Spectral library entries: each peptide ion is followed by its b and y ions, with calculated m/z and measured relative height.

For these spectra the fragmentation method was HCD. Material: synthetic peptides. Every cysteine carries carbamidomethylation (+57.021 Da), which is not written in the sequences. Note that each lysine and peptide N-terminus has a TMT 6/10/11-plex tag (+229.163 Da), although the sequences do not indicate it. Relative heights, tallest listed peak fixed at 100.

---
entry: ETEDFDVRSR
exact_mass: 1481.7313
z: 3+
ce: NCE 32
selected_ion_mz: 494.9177
masses: [175.119, 259.164, 262.151, 359.213, 390.212, 447.725, 460.260, 517.320, 562.770, 589.303, 611.301, 632.347, 654.817, 704.330, 851.398, 894.443, 966.425]
heights: [3.0, 100.0, 3.0, 4.0, 29.0, 4.0, 4.0, 2.0, 4.0, 7.0, 1.0, 2.0, 2.0, 34.0, 2.0, 2.0, 35.0]
label: ["y1", "y4 2+", "y2", "b1", "y6 2+", "y7 2+", "b2", "y4", "y9 2+", "b3", "b8 2+", "y5", "b9 2+", "b4", "b5", "y7", "b6"]

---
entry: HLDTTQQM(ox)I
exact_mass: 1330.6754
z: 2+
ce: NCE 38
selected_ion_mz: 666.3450
masses: [132.102, 279.137, 348.698, 367.229, 399.221, 407.196, 463.251, 480.313, 527.280, 595.340, 600.798, 696.388, 797.435, 925.494, 1053.553]
heights: [4.0, 40.0, 21.0, 54.0, 16.0, 6.0, 44.0, 36.0, 31.0, 100.0, 3.0, 49.0, 56.0, 64.0, 23.0]
label: ["y1", "y2", "b4 2+", "b1", "b5 2+", "y3", "b6 2+", "b2", "b7 2+", "b3", "b8 2+", "b4", "b5", "b6", "b7"]

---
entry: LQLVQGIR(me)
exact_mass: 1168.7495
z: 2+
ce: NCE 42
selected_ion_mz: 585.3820
masses: [189.135, 302.219, 343.254, 359.240, 471.313, 487.299, 584.397, 683.465, 699.451, 811.524, 827.510, 868.545, 981.629]
heights: [100.0, 2.0, 40.0, 9.0, 68.0, 9.0, 68.0, 36.0, 13.0, 18.0, 16.0, 24.0, 4.0]
label: ["y1", "y2", "b1", "y3", "b2", "y4", "b3", "b4", "y6", "b5", "y7", "b6", "b7"]